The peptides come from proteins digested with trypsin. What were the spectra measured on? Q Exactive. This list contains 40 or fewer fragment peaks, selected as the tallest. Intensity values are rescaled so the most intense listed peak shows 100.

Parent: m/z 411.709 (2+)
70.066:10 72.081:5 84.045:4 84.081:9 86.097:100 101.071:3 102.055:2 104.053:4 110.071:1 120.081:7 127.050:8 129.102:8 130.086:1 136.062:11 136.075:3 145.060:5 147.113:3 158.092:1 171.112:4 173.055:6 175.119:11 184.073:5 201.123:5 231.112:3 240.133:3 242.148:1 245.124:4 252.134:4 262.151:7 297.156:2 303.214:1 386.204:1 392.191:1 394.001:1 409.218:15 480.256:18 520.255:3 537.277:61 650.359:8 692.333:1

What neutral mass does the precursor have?
Evaluating 2 × (m/z − 1.00728) gives 821.403 Da.

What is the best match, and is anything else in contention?
GDLGAFSR - 99%

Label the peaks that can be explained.
175.119 y1 | 262.151 y2 | 409.218 y3 | 480.256 y4 | 537.277 y5 | 650.359 y6 | 173.055 b2 | 158.092 y1-NH3 | 245.124 y2-NH3 | 392.191 y3-NH3 | 520.255 y5-NH3 | 145.060 a2 | 171.112 LG internal | 242.148 LGA internal | 86.097 imm. L/I | 120.081 imm. F

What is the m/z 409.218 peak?
The peak at m/z 409.218 is the ion y3, which here means the last 3 residues (FSR), charge 1+.

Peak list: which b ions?
b2.

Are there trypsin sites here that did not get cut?
Zero missed sites.